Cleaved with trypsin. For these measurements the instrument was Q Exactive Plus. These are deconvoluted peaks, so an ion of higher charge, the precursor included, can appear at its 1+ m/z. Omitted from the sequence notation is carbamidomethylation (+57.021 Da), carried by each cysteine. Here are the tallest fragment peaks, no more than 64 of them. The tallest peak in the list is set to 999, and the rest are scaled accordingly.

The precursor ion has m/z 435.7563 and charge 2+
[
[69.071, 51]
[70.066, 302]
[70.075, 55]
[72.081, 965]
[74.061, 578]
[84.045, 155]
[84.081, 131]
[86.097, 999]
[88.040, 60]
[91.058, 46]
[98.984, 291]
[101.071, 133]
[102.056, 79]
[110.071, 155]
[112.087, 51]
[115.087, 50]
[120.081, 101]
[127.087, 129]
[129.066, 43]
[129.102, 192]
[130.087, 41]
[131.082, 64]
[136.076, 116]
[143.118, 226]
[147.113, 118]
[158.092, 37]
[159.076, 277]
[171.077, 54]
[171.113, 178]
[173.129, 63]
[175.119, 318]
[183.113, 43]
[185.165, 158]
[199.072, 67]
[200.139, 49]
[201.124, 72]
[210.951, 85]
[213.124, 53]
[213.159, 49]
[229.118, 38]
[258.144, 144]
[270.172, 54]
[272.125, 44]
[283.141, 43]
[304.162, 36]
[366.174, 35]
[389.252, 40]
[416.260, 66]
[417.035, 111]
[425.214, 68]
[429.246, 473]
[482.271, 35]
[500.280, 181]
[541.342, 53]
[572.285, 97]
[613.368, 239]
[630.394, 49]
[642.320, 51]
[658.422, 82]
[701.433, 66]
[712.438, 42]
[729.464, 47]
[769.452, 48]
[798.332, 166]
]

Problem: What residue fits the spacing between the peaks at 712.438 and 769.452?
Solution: Taking the difference yields 57.014, in agreement with glycine (G), residue mass 57.021.

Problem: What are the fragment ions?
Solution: 147.113 [y1 +K] | 429.246 [y4 +PGQ] | 500.280 [y5 +A] | 613.368 [y6 +L] | 712.438 [y7 +V] | 769.452 [y8 +G] | 159.076 [b2 +TG] | 258.144 [b3 +V] | 129.102 [y1-H2O] | 130.087 [y1-NH3] | 74.061 [a1] | 131.082 [a2] | 185.165 [internal-VL-CO] | 213.159 [internal-VL] | 283.141 [internal-PGQ] | 70.066 [imm P] | 72.081 [imm V] | 84.045 [imm Q-NH3] | 84.081 [imm K-NH3] | 86.097 [imm L/I] | 101.071 [imm Q]

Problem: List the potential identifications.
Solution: {"TGVLAPGQK": "99%"}